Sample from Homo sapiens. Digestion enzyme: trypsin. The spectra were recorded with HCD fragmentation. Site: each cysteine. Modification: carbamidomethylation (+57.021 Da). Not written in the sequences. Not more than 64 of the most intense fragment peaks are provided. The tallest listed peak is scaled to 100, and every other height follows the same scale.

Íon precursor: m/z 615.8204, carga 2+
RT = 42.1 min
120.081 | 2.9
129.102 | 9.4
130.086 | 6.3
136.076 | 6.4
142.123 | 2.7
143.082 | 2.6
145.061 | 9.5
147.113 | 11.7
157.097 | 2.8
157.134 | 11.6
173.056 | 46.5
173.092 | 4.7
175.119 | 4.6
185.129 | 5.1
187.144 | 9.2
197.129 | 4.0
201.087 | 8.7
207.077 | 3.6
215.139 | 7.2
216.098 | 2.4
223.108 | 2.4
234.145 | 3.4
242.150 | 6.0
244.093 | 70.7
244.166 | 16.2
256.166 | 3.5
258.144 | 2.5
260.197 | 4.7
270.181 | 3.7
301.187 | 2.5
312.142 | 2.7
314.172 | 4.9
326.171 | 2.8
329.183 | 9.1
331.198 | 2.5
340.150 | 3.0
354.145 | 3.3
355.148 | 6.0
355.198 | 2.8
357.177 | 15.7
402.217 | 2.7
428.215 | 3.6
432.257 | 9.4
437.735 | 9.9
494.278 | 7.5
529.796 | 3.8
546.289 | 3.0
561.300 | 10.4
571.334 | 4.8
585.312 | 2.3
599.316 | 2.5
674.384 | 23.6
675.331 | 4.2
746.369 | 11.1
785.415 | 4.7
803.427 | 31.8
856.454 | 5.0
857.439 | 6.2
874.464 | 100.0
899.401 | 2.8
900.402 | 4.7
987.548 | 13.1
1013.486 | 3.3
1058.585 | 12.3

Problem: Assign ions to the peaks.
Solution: y1 +K (147.113); y3 +RE (432.257); y4 +E (561.300); y5 +L (674.384); y6 +E (803.427); y6++ (402.217); y7 +A (874.464); y7++ (437.735); y8 +I (987.548); y8++ (494.278); y9 +A (1058.585); y9++ (529.796); b1 +[Carbamyl]-E (173.056); b2 +A (244.093); b3 +I (357.177); b4 +A (428.215); y1-H2O (129.102); y1-NH3 (130.086); y2-H2O (258.144); y6-H2O (785.415); y7-H2O (856.454); y7-NH3 (857.439); a1 (145.061); a2 (216.098); a3 (329.183); internal AI-CO (157.134); internal AE-CO (173.092); internal AI (185.129); internal AE (201.087); internal AIA (256.166); internal IAE (314.172)

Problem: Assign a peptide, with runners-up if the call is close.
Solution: [Carbamyl]-EAIAELEREK
Confidence: 0.99
Lower-ranked matches: none close

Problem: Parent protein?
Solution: Plectin (PLEC, Q15149), residues 2587 to 2596.

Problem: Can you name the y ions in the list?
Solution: y1, y3, y4, y5, y6, y7, y8 and y9.

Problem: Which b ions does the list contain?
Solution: b1, b2, b3 and b4.

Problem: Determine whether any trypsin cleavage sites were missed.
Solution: 1, C-terminal to R8.